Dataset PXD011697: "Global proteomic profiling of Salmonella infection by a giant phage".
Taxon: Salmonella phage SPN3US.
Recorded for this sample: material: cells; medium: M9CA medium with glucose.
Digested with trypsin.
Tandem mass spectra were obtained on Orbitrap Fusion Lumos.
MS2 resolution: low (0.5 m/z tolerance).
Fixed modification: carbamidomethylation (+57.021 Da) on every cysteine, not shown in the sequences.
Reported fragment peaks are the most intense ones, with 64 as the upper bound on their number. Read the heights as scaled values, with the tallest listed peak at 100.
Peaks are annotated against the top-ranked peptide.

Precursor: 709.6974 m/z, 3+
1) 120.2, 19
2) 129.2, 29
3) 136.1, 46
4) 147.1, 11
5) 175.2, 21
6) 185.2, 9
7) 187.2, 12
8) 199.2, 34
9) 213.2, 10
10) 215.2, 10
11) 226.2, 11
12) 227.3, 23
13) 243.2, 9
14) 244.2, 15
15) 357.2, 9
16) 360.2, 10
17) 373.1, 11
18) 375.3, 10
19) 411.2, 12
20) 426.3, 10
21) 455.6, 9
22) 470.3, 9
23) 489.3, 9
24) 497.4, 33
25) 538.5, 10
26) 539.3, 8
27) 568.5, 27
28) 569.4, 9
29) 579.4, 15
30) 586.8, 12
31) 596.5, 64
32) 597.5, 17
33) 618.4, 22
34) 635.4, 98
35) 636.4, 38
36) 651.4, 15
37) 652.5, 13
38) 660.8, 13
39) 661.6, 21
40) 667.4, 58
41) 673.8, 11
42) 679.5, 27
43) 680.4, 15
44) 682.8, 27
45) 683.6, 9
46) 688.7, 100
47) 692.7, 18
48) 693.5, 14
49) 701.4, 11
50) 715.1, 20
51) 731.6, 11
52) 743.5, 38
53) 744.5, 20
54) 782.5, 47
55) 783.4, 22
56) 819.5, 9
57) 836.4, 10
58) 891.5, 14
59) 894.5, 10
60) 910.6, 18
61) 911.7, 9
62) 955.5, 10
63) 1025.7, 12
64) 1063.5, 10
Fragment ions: 120.2 [imm(F)]; 129.2 [a1]; 136.1 [imm(Y)]; 175.2 [y1]; 375.3 [y3]; 426.3 [b4]; 497.4 [b5]; 579.4 [b6-NH3]; 586.8 [y9^2+]; 596.5 [b6]; 597.5 [b6 13C]; 618.4 [y5-NH3]; 635.4 [y5]; 636.4 [y5 13C]; 743.5 [b7]; 744.5 [b7 13C]; 782.5 [y6]; 783.4 [y6 13C]; 910.6 [y7]; 911.7 [y7 13C]; 955.5 [b9]; 1025.7 [y8]
Candidates:
- RGVLAVM[+15.9949]PDM[+15.9949]DKFPYTVR (high, 99%)
Chemical formula: C94H151N25O27S2 | Explained intensity: 46% | Backbone bonds with an ion: 11 of 17 | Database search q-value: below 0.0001 | Neutral mass: 2126.070 Da | Order not shown by the fragments: R1-L4, P8-D9, P14-Y15, T16-V17